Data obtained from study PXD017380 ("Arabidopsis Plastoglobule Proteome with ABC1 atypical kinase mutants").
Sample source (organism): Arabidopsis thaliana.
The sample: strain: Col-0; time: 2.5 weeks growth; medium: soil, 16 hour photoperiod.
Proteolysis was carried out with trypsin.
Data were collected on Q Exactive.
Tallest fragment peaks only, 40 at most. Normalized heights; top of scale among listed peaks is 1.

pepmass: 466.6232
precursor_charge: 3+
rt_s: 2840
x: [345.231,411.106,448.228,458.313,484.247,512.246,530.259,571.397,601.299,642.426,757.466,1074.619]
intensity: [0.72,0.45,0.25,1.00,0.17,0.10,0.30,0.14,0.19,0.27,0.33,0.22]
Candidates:
1) LLPGFLDAIIGIR | confident, 99%
Error: +2.5 ppm
Share of listed intensity explained: 69%
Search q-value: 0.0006
Observed mass: 1396.848 Da
What each peak is: {"458.313": "y4", "345.231": "y3", "757.466": "y7", "642.426": "y6", "1074.619": "y10", "601.299": "int(PGFLDA)", "571.397": "y5"}